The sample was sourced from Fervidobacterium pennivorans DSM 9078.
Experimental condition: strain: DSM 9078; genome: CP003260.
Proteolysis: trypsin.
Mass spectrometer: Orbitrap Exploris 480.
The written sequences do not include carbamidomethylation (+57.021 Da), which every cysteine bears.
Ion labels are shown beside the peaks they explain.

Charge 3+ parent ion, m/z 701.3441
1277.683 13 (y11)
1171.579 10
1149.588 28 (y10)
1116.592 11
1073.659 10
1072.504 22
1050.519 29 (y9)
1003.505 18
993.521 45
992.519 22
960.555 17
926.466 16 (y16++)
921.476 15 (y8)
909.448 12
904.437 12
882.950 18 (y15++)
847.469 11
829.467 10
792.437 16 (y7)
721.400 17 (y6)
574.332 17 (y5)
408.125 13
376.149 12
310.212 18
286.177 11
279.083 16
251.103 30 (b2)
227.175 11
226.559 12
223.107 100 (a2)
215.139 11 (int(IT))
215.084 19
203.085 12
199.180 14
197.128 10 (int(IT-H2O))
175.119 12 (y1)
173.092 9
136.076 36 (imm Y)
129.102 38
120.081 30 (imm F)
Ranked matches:
  SYSPENFKVEEAFNAITR, probability 99%
Molecular formula: C94H140N24O31; Calculated monoisotopic mass: 2101.0116 Da; Explained intensity: 51%; Bonds covered: 10 of 17; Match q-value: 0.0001; Protein match: Cytosine deaminase-like metal-dependent hydrolase (Ferpe_0759, H9UBI4); Taxon: Fervidobacterium pennivorans; Measured neutral mass: 2101.010 Da
Likely interfering peptide: TAIIVDDIVDTAR, 2+, precursor 701.38. Ions: b2 (173.092); b3 (286.177); y8 (904.437); y9 (1003.505); y10 (1116.592)